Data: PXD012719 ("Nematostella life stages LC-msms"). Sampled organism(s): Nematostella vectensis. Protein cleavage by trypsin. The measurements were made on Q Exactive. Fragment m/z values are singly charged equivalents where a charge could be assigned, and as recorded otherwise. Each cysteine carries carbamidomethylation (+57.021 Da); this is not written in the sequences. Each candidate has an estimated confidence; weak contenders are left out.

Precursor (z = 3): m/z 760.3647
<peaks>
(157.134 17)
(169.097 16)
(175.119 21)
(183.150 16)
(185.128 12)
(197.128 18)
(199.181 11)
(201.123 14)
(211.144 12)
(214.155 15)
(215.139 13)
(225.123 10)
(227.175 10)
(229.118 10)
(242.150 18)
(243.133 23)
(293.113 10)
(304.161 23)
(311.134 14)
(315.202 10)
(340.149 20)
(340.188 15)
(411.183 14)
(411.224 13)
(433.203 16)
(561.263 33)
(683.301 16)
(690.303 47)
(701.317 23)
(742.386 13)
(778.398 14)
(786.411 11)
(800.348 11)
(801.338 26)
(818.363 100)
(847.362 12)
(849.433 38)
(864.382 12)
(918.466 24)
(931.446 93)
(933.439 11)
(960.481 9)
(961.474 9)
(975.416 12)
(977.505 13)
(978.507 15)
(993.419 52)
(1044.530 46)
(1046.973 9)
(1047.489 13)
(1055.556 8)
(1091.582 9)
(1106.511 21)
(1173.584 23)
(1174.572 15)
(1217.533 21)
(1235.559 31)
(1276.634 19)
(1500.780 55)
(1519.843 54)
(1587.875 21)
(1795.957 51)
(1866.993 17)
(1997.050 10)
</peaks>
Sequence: QAQASSQYELEILQEQEER
Probability correct: 0.99
Modifications: none | Elemental formula: C95H151N27O38 | Calculated monoisotopic mass: 2278.0713 Da | Precursor mass error: +0.4 ppm | Cleavages seen: 12 of 18 | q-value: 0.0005 | Precursor neutral mass: 2278.072 Da | Order taken from the database: Q1-Q7
Fragment assignments:
  818.363 y6
  931.446 y7
  993.419 b9
  690.303 y5
  1044.530 y8
  561.263 y4
  1235.559 b11
  801.338 y6-NH3
  243.133 int(EL)
  701.317 b7
  304.161 y2
  1106.511 b10
  1217.533 b11-H2O
  175.119 y1
  242.150 int(LQ)
  433.203 y3
  214.155 int(LQ-CO)
  311.134 b3-NH3
  215.139 int(EL-CO)
  975.416 b9-H2O
  847.362 b8-NH3
  864.382 b8
  800.348 y6-H2O
  199.181 int(IL-CO)
  225.123 int(EL-H2O)
  227.175 int(IL)
  293.113 int(YE)